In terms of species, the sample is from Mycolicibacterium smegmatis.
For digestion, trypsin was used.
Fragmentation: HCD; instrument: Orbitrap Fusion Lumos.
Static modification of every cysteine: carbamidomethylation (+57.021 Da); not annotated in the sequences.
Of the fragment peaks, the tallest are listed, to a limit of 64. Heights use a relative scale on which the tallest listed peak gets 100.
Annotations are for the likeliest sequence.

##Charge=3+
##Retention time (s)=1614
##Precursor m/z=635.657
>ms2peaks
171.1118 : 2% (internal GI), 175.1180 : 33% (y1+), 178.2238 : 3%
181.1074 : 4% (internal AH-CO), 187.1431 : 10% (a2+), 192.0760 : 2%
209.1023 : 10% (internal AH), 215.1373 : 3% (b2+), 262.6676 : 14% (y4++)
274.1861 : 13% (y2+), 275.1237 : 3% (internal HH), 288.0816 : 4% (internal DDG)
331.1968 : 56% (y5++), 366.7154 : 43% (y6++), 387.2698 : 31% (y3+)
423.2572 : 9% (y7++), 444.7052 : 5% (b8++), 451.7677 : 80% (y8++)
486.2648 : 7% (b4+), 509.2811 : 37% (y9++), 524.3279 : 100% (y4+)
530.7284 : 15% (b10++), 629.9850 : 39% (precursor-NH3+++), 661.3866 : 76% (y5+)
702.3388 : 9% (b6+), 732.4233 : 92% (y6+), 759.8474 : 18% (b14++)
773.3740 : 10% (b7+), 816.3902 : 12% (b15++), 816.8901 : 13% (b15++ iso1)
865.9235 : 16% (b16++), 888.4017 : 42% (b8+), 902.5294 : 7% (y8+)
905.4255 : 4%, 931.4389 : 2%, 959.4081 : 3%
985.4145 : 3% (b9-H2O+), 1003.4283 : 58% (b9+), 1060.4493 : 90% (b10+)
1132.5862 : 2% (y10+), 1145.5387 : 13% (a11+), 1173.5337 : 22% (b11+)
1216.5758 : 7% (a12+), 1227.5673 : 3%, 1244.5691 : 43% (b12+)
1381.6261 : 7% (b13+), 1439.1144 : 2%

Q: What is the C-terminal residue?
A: Arginine (R)

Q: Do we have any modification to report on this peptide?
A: Modifications to report: none.

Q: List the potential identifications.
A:
1. TLRDESADDGIAHHLVR, 0.99

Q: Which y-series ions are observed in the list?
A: y1, y2, y3, y4, y5, y6, y7, y8, y9 and y10.